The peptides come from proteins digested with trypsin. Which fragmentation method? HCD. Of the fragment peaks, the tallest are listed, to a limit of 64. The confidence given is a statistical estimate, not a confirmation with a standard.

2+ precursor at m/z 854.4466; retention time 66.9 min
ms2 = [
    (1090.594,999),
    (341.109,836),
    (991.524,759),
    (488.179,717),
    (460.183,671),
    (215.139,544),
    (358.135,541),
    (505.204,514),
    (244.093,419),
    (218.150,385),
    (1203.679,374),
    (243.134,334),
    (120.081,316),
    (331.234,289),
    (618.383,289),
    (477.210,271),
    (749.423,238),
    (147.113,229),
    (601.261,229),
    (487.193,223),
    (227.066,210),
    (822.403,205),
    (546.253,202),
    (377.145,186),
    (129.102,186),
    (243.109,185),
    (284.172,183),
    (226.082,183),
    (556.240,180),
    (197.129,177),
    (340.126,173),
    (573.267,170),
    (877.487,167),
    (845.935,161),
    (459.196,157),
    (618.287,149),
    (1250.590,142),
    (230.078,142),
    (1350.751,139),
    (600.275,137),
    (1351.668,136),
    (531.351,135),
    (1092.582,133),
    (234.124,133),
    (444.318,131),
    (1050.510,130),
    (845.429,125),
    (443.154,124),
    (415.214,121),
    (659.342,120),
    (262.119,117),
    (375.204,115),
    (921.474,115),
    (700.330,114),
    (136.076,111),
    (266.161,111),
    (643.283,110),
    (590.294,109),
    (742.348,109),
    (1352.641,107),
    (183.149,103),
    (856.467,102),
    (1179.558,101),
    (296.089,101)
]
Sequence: QDNFIVNQMSSIIAK
Probability correct: 0.99
Modifications: none; Calculated monoisotopic mass: 1706.8662 Da; Error: +7.3 ppm; Share of listed intensity explained: 69%; Bond coverage: 13 of 14; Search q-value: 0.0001; Neutral mass: 1706.879 Da; Residues whose order the peaks leave open: Q1-D2
Assignments:
ion	m/z
y10+	1090.594
b3-NH3+	341.109
y9+	991.524
b4-NH3+	488.179
b3+	358.135
b4+	505.204
b2+	244.093
y2+	218.150
y11+	1203.679
imm(F)	120.081
y3+	331.234
y6+	618.383
a4+	477.210
y7+	749.423
y1+	147.113
b5-NH3+	601.261
b4-H2O+	487.193
b2-NH3+	227.066
DNF internal	377.145
y1-H2O+	129.102
NQ internal	243.109
b2-H2O+	226.082
b3-H2O+	340.126
y8+	877.487
parent-NH3++	845.935
b5+	618.287
DN internal	230.078
y12+	1350.751
b5-H2O+	600.275
y5+	531.351
NF-CO internal	234.124
y4+	444.318
parent-H2O++	845.429
NF internal	262.119
NFI internal	375.204
b6-NH3+	700.330
a5+	590.294